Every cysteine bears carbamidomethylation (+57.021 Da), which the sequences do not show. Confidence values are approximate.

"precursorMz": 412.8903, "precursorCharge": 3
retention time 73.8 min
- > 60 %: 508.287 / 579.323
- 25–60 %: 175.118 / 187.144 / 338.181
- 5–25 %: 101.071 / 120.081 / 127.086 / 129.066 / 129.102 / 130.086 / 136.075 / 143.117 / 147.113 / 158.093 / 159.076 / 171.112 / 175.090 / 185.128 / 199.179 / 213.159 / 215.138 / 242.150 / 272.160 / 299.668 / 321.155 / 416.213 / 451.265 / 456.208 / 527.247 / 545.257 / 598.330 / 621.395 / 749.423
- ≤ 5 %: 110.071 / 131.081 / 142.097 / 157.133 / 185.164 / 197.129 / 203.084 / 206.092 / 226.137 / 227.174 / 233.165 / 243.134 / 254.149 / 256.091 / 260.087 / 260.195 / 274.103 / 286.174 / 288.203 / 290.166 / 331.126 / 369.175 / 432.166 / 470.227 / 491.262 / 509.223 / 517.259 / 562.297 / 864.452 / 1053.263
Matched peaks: y1 at 175.118 | y2 at 338.181 | y3 at 451.265 | y3++ at 226.137 | y4 at 508.287 | y5 at 579.323 | y5++ at 290.166 | y7 at 749.423 | y8 at 864.452 | b2 at 215.138 | b3 at 286.174 | b6 at 545.257 | y1-NH3 at 158.093 | y2-NH3 at 321.155 | y4-NH3 at 491.262 | y5-NH3 at 562.297 | b2-H2O at 197.129 | b5-H2O at 470.227 | b6-H2O at 527.247 | a2 at 187.144 | a6 at 517.259 | int. AG-CO at 101.071 | int. AG at 129.066 | int. AS-CO at 131.081 | int. GI-CO at 143.117 | int. LA-CO at 157.133 | int. AS at 159.076 | int. GI at 171.112 | int. LA at 185.128 | int. GIA at 242.150 | int. LAS-H2O at 254.149 | int. ASD-H2O at 256.091 | int. SDG at 260.087 | int. LAS at 272.160 | int. ASD at 274.103 | int. ASDG at 331.126 | imm(Y) at 136.075
Interpretation: TLASDGIAGLYR [high, 99%]
Mods: none | Chemical formula: C54H89N15O18 | Calculated mass: 1235.6510 Da | Matched intensity: 75% | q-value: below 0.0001 | Order not fixed by the main ion series: T1-L2

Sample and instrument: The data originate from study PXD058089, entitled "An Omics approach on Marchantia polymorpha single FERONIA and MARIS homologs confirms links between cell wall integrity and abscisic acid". Sampled organism(s): Marchantia polymorpha. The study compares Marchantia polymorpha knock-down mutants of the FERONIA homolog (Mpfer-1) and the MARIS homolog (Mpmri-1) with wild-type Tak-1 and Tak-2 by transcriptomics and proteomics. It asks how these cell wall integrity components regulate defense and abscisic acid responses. Sample details: run type: fraction series; material: thallus with rhizoids; pooled conditions: Tak-1, Tak-2, Mpfer-1, Mpmri-1; extract: strong cation exchange fractionation; fraction: SCX fraction 8. Proteins were cut into peptides with trypsin. Mass spectrometer: Q Exactive Plus. Fragmentation method: HCD.